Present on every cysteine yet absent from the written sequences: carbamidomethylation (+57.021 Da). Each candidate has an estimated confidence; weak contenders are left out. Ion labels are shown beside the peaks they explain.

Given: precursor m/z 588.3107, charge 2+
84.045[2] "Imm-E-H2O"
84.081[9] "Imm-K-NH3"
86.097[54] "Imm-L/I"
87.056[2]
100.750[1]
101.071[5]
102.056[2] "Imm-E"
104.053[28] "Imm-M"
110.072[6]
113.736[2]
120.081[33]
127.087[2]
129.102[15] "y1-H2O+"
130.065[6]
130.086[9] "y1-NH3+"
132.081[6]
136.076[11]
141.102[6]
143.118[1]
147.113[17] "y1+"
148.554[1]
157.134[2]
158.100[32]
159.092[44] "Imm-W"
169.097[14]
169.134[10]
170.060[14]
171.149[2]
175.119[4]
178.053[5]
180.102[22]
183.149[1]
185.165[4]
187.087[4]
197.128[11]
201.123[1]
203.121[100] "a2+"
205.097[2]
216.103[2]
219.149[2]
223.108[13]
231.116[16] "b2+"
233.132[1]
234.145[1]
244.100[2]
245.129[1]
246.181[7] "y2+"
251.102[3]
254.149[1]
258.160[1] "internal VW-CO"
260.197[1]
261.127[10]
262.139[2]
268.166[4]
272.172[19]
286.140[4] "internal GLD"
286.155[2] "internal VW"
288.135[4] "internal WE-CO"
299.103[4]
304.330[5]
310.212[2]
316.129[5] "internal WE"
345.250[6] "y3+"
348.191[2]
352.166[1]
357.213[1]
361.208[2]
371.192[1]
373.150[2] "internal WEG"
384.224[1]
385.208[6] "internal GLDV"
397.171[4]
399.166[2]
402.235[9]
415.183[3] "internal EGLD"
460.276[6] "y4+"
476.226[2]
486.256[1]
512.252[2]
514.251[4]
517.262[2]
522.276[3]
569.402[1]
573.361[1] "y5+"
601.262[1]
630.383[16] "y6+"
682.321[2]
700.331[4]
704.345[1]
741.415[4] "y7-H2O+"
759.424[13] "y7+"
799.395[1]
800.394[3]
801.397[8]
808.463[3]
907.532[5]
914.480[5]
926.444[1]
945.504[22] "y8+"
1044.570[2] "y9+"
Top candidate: MVWEGLDVVK (0.99)
Modified residues: none | Chemical formula: C54H86N12O15S | Error: +1.0 ppm | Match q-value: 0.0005 | Measured neutral mass: 1174.607 Da | Cleavage: one end was not made by the enzyme

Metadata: Peptides were generated by digestion with trypsin. Mass spectrometer used: Q Exactive.